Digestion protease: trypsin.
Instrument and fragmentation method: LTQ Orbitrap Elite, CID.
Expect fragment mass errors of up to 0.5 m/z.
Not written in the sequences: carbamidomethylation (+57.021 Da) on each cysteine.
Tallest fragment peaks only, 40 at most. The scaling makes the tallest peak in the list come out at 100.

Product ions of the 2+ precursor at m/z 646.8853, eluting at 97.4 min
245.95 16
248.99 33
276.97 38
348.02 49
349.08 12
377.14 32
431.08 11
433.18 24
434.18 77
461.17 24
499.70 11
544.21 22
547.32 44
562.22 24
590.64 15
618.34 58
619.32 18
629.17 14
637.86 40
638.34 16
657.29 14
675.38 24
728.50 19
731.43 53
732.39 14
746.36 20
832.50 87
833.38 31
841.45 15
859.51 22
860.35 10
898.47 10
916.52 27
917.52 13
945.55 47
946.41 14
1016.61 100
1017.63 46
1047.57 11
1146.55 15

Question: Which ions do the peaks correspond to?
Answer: y3 +MVK at 377.14; y4 +G at 434.18; y5 +I at 547.32; y6 +A at 618.34; y7 +L at 731.43; y8 +T at 832.50; y9 +L at 945.55; y10 +A at 1016.61; y11++ +Y at 590.64; b2 +LY at 276.97; b3 +A at 348.02; b4 +L at 461.17; b5 +T at 562.22; b6 +L at 675.38; b7 +A at 746.36; b8 +I at 859.51; b9 +G at 916.52; b10 +M at 1047.57; b11 +V at 1146.55; b5-H2O at 544.21; b6-H2O at 657.29; b8-H2O at 841.45; b9-H2O at 898.47; a2 at 248.99; a4 at 433.18; prec-H2O++ at 637.86; y6 isotope at 619.32; y7 isotope at 732.39; y8 isotope at 833.38; b8 isotope at 860.35; b9 isotope at 917.52; y9 isotope at 946.41; y10 isotope at 1017.63

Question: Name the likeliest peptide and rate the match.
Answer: LYALTLAIGMVK
Conf.: 99%